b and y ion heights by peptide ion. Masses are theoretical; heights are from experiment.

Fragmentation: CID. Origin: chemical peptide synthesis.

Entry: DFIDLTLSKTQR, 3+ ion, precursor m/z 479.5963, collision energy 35
[152.092,1] = y2++
[175.119,28] = y1
[263.103,130] = b2
[266.664,5] = y4++
[303.178,8] = y2
[310.180,9] = y5++
[366.722,18] = y6++
[376.187,35] = b3
[404.225,11] = y3
[417.246,19] = y7++
[473.788,94] = y8++
[491.214,6] = b4
[517.282,6] = b9++
[531.301,245] = y9++
[587.843,999] = y10++
[604.298,13] = b5
[619.352,11] = y5
[705.345,4] = b6
[732.436,6] = y6
[818.429,1] = b7
[905.461,1] = b8
[946.568,1] = y8
[1061.595,1] = y9

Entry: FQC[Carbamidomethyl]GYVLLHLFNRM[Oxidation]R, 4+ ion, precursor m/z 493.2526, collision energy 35
[175.119,15] = y1
[198.104,3] = y4+++
[239.631,1] = y3++
[247.127,3] = y5+++
[276.134,519] = b2
[296.653,9] = y4++
[322.154,4] = y2
[330.508,110] = y7+++
[368.203,68] = y8+++
[370.187,53] = y5++
[405.897,203] = y9+++
[426.729,144] = y6++
[436.165,129] = b3
[438.920,157] = y10+++
[493.186,2] = b4
[493.275,2] = y11+++
[495.259,5] = y7++
[512.282,491] = y12+++
[550.285,1] = b13+++
[551.801,612] = y8++
[559.776,518] = b9++
[592.298,24] = y4
[599.297,22] = b14+++
[608.312,999] = y14+++
[608.343,999] = y9++
[656.250,118] = b5
[657.877,549] = y10++
[689.852,3] = b11++
[739.367,261] = y5
[739.408,261] = y11++
[755.318,129] = b6
[767.919,132] = y12++
[824.924,1] = b13++
[847.935,4] = y13++
[852.451,12] = y6
[868.402,72] = b7
[898.442,1] = b14++
[911.964,1] = y14++
[981.486,2] = b8
[989.510,1] = y7

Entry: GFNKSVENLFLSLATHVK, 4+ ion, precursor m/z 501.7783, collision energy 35
[147.113,3] = y1
[192.124,1] = y3++
[205.097,178] = b2
[224.121,2] = b4++
[242.648,10] = y4++
[246.181,11] = y2
[252.485,2] = y7+++
[267.637,11] = b5++
[278.166,11] = y5++
[290.180,4] = y8+++
[317.171,42] = b6++
[319.140,16] = b3
[334.708,23] = y6++
[339.203,37] = y9+++
[376.897,30] = y10+++
[378.224,75] = y7++
[381.693,92] = b7++
[383.240,17] = y3
[414.912,90] = y11+++
[434.766,182] = y8++
[438.714,69] = b8++
[447.235,44] = b4
[457.926,78] = y12+++
[484.288,134] = y4
[490.949,37] = y13+++
[495.256,22] = b9++
[508.300,149] = y9++
[519.959,19] = y14+++
[534.267,29] = b5
[555.325,106] = y5
[562.658,95] = y15+++
[564.842,87] = y10++
[568.790,34] = b10++
[586.977,4] = b16+++
[600.672,999] = y16+++
[620.000,8] = b17+++
[621.864,627] = y11++
[625.332,21] = b11++
[633.336,69] = b6
[649.695,14] = y17+++
[668.409,57] = y6
[686.385,372] = y12++
[735.919,15] = y13++
[755.441,130] = y7
[762.378,49] = b7
[779.435,36] = y14++
[811.433,1] = b15++
[843.483,4] = y15++
[868.525,12] = y8
[876.421,45] = b8
[879.962,4] = b16++
[929.497,1] = b17++
[989.505,16] = b9
[1015.594,3] = y9
[1128.678,1] = y10
[1136.573,1] = b10

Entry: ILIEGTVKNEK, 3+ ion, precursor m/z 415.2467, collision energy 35
[147.113,1] = y1
[227.175,102] = b2
[259.650,1] = y4++
[276.155,1] = y2
[309.184,1] = y5++
[340.259,6] = b3
[359.708,1] = y6++
[388.219,19] = y7++
[390.198,2] = y3
[452.740,42] = y8++
[469.302,2] = b4
[484.792,1] = b9++
[509.282,999] = y9++
[518.293,2] = y4
[526.324,1] = b5
[549.314,1] = b10++
[565.824,160] = y10++
[617.362,1] = y5
[627.371,1] = b6
[718.409,1] = y6
[726.440,1] = b7
[775.431,4] = y7
[854.535,1] = b8
[904.473,1] = y8
[968.578,1] = b9

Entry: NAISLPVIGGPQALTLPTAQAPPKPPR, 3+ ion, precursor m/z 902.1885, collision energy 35
[299.171,11] = b3
[346.216,1] = y6++
[369.224,6] = y3
[381.735,2] = y7++
[386.203,12] = b4
[481.283,44] = y9++
[497.319,2] = y4
[499.287,19] = b5
[580.333,3] = y11++
[594.372,1] = y5
[596.340,1] = b6
[687.399,4] = y13++
[691.425,5] = y6
[695.409,7] = b7
[743.941,3] = y14++
[762.462,1] = y7
[779.459,3] = y15++
[808.493,15] = b8
[865.514,32] = b9
[890.521,10] = y8
[920.526,92] = y18++
[922.536,3] = b10
[949.036,167] = y19++
[961.558,1] = y9
[1005.578,22] = y20++
[1055.113,16] = y21++
[1062.605,1] = y10
[1103.639,999] = y22++
[1147.647,2] = b12
[1160.181,32] = y23++
[1168.670,1] = b24++
[1260.239,15] = y25++
[1265.723,1] = b26++
[1295.758,1] = y26++
[1331.768,1] = b14
[1373.790,2] = y13
[1432.816,1] = b15
[1486.874,1] = y14
[1545.900,1] = b16
[1557.911,1] = y15

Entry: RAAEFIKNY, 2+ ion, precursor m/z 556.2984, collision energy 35
[182.081,28] = y1
[214.616,1] = b4++
[228.146,6] = b2
[269.155,2] = y4++
[288.150,3] = b5++
[296.124,240] = y2
[299.183,18] = b3
[342.689,1] = y5++
[344.692,17] = b6++
[407.211,112] = y6++
[424.219,178] = y3
[428.225,126] = b4
[442.729,3] = y7++
[478.248,1] = y8++
[537.303,37] = y4
[575.294,171] = b5
[684.372,39] = y5
[688.378,928] = b6
[813.414,5] = y6
[816.473,999] = b7
[884.451,8] = y7
[930.516,12] = b8
[955.488,5] = y8

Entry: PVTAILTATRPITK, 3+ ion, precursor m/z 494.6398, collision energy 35
[147.113,4] = y1
[181.126,1] = y3++
[197.128,114] = b2
[248.160,11] = y2
[298.176,34] = b3
[307.703,3] = y5++
[358.227,4] = y6++
[361.245,1] = y3
[369.213,27] = b4
[393.745,15] = y7++
[444.269,40] = y8++
[458.297,30] = y4
[482.297,63] = b5
[500.811,25] = y9++
[512.811,12] = b10++
[557.353,102] = y10++
[561.338,4] = b11++
[592.872,141] = y11++
[595.381,24] = b6
[614.398,11] = y5
[617.880,42] = b12++
[643.396,999] = y12++
[668.403,17] = b13++
[692.930,216] = y13++
[696.429,6] = b7
[715.446,30] = y6
[767.466,2] = b8
[786.483,31] = y7
[868.514,1] = b9
[887.531,30] = y8
[1000.615,11] = y9
[1024.615,7] = b10
[1113.699,1] = y10
[1121.668,1] = b11
[1184.736,1] = y11
[1234.752,1] = b12

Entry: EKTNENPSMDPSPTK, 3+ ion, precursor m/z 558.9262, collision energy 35
[173.110,11] = y3++
[180.100,2] = b3++
[237.121,2] = b4++
[248.160,11] = y2
[258.145,9] = b2
[265.153,156] = y5++
[322.666,113] = y6++
[345.213,72] = y3
[358.664,39] = b6++
[359.193,8] = b3
[388.186,137] = y7++
[407.190,35] = b7++
[432.245,157] = y4
[450.707,245] = b8++
[473.235,22] = b4
[480.229,999] = y9++
[516.227,164] = b9++
[529.298,999] = y5
[537.250,360] = y10++
[573.740,234] = b10++
[602.278,89] = b5
[644.325,699] = y6
[658.793,11] = y12++
[665.783,36] = b12++
[709.317,94] = y13++
[714.309,10] = b13++
[716.321,304] = b6
[764.833,70] = b14++
[773.364,14] = y14++
[775.365,811] = y7
[813.374,6] = b7
[862.398,104] = y8
[900.406,54] = b8
[959.450,188] = y9
[1031.446,10] = b9
[1073.493,2] = y10
[1146.473,19] = b10
[1202.536,1] = y11

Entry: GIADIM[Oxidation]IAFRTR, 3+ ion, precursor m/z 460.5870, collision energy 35
[171.113,82] = b2
[175.119,16] = y1
[242.150,23] = b3
[276.167,2] = y2
[290.172,16] = y4++
[325.690,10] = y5++
[357.177,18] = b4
[382.232,12] = y6++
[432.268,33] = y3
[455.750,12] = y7++
[470.261,12] = b5
[512.292,41] = y8++
[569.805,119] = y9++
[579.336,4] = y4
[603.321,3] = b11++
[605.324,999] = y10++
[617.296,12] = b6
[650.373,5] = y5
[661.866,12] = y11++
[730.380,3] = b7
[763.457,2] = y6
[801.417,4] = b8
[948.486,1] = b9

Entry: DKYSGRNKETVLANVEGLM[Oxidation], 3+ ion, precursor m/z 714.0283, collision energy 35
[244.129,9] = b2
[276.127,5] = b5++
[279.137,20] = y2
[336.159,28] = y3
[354.177,8] = b6++
[407.193,13] = b3
[411.199,9] = b7++
[465.201,24] = y4
[475.246,14] = b8++
[494.225,17] = b4
[539.767,17] = b9++
[551.246,13] = b5
[564.270,26] = y5
[590.291,22] = b10++
[639.826,280] = b11++
[660.347,36] = y12++
[678.313,71] = y6
[696.367,443] = b12++
[707.347,16] = b6
[717.369,3] = y13++
[731.886,55] = b13++
[749.350,23] = y7
[788.908,60] = b14++
[795.419,15] = y14++
[821.390,10] = b7
[838.442,170] = b15++
[862.434,29] = y8
[867.446,60] = y16++
[902.963,266] = b16++
[931.474,241] = b17++
[948.978,122] = y17++
[961.502,19] = y9
[988.016,999] = b18++
[1013.025,11] = y18++
[1062.550,4] = y10
[1078.528,8] = b9
[1278.644,6] = b11
[1319.688,1] = y12